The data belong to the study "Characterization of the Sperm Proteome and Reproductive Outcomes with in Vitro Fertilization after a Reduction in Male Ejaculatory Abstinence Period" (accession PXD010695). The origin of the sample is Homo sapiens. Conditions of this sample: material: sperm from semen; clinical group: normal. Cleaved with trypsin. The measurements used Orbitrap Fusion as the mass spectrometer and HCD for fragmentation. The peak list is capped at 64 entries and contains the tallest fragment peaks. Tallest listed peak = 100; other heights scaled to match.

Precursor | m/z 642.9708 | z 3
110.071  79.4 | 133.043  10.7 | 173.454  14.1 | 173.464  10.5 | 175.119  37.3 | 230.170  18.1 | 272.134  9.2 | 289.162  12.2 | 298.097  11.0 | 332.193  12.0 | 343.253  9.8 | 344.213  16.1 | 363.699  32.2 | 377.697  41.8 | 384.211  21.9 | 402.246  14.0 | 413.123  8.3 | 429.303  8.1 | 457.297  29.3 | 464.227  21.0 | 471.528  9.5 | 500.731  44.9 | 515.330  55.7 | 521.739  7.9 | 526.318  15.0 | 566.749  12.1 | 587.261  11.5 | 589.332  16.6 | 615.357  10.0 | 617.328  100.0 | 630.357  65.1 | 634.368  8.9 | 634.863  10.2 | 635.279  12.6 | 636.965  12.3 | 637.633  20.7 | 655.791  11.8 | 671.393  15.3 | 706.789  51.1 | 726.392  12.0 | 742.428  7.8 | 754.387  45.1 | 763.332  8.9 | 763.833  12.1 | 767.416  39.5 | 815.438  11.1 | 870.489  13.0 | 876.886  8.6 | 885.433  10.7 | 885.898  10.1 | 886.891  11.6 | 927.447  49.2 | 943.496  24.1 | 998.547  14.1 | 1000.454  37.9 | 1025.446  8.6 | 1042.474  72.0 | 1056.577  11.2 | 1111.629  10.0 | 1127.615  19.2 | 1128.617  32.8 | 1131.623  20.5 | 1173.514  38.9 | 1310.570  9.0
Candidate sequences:
#1 (+229.16)-NLC(+57.02)HMDC(+57.02)HDLLNR (confidence 0.99)
Modifications: a TMT 6/10/11-plex tag on the N-terminus, carbamidomethylation on C3 and carbamidomethylation on C7
Theoretical neutral mass: 1925.8861 Da
Precursor mass error: +2.3 ppm
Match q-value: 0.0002
Residues whose order the peaks leave open: none
Peak labels:
| m/z | ion |
|---|---|
| 175.119 | y1 |
| 289.162 | y2 |
| 402.246 | y3 |
| 515.330 | y4 |
| 630.357 | y5 |
| 767.416 | y6 |
| 384.211 | y6^2 |
| 927.447 | y7 |
| 464.227 | y7^2 |
| 1042.474 | y8 |
| 521.739 | y8^2 |
| 1173.514 | y9 |
| 587.261 | y9^2 |
| 1310.570 | y10 |
| 655.791 | y10^2 |
| 344.213 | b1 |
| 457.297 | b2 |
| 617.328 | b3 |
| 754.387 | b4 |
| 377.697 | b4^2 |
| 885.433 | b5 |
| 1000.454 | b6 |
| 500.731 | b6^2 |
| 706.789 | b9^2 |
| 763.332 | b10^2 |
| 272.134 | y2-17 |
| 1025.446 | y8-17 |
| 429.303 | a2 |
| 589.332 | a3 |
| 726.392 | a4 |
| 636.965 | prec-18^3 |
| 298.097 | int. C(+57.02)H |
| 413.123 | int. DC(+57.02)H |
| 110.071 | H immonium |
| 133.043 | C(cam) immonium |
| 230.170 | cleaved tag |
| 763.833 | b10^2 M+1 |
Likely co-fragmented peptide: (+229.16)-LQAEAQQLR, 2+, precursor 643.38. Ions: y5 615.357, b4 671.393, b5 742.428, y7 815.438, b6 870.489, y8 943.496, b7 998.547, b8 1111.629